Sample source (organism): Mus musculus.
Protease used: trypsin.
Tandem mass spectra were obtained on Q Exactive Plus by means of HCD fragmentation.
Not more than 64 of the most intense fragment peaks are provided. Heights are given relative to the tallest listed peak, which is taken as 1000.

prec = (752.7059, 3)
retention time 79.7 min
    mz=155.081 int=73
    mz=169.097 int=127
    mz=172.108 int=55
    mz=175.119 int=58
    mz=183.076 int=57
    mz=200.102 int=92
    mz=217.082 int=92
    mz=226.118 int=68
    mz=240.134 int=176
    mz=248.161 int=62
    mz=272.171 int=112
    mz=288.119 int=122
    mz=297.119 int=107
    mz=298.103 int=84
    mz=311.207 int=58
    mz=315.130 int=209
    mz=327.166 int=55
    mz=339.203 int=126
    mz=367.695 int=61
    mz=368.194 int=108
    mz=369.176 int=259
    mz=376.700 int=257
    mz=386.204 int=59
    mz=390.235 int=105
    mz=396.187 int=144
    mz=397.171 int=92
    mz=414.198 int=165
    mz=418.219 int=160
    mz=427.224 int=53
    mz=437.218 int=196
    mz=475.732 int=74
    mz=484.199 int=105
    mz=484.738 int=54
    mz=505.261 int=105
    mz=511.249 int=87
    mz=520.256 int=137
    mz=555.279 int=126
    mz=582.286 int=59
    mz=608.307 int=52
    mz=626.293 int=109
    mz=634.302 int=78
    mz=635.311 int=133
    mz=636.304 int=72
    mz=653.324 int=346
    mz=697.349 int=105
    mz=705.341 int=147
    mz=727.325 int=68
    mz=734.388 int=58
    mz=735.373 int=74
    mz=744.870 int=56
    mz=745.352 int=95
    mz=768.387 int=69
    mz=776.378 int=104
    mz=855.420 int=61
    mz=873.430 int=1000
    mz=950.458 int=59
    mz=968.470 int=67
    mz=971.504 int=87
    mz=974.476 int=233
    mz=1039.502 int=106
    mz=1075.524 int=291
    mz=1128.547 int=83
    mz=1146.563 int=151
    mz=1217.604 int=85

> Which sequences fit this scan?
QADVPAAVTDAAATTPAAEDAATK
P(correct): 0.99

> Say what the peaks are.
y9	873.43
b7	653.32
y11	1075.52
internal-PAAE	369.18
y10	974.48
b3	315.13
y9++	437.22
internal-PAA	240.13
b4	414.20
y12	1146.56
y7	705.34
b4-H2O	396.19
b7-H2O	635.31
internal-PA	169.10
internal-VPAA	339.20
internal-PAAVTD	555.28
internal-TDA	288.12
b3-H2O	297.12
b11	1039.50
y4	390.24
y5	505.26
y8	776.38
b2	200.10
internal-TD	217.08
b4-NH3	397.17
b5	511.25
y13	1217.60
b3-NH3	298.10
y12-H2O	1128.55
y6	634.30
b8-NH3	735.37
b7-NH3	636.30
b10	968.47
y2	248.16
y9-H2O	855.42
a4	386.20
b6	582.29
b10-H2O	950.46
b8-H2O	734.39
b2-NH3	183.08
a2	172.11

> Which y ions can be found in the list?
y2, y4, y5, y6, y7, y8, y9, y10, y11, y12 and y13.